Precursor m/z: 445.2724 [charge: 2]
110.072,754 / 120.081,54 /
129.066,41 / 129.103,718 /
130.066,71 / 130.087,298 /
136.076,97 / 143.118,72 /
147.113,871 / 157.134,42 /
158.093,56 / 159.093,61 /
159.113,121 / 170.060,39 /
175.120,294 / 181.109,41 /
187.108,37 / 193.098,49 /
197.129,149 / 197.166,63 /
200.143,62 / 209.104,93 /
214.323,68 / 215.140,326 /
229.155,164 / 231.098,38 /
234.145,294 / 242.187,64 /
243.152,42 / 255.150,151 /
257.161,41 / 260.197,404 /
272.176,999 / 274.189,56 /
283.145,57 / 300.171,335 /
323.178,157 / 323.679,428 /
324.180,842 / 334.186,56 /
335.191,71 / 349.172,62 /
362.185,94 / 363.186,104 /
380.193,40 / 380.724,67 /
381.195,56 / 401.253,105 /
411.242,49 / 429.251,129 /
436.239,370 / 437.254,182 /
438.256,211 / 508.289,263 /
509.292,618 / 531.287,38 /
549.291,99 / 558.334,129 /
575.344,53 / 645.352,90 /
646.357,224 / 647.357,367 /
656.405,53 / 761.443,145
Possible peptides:
  KLVSIDSK (very high)
Formula: C39H72N10O13 | Calculated monoisotopic mass: 888.5280 Da | Precursor mass error: +2.5 ppm | Explained intensity: 21% | Bonds covered: 6 of 7 | Neutral mass: 888.530 Da
Fragment matches: 129.103 = y1-H2O, 130.087 = y1-NH3, 147.113 = y1, 234.145 = y2, 242.187 = b2, 349.172 = y3, 549.291 = y5, 656.405 = b6, 761.443 = y7

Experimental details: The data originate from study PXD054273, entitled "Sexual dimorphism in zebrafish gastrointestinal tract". Species of origin: Danio rerio. Recorded for this sample: material: gastrointestinal tract. The peptides result from digestion with trypsin. The instrument was Q Exactive HF, and the fragmentation method was HCD.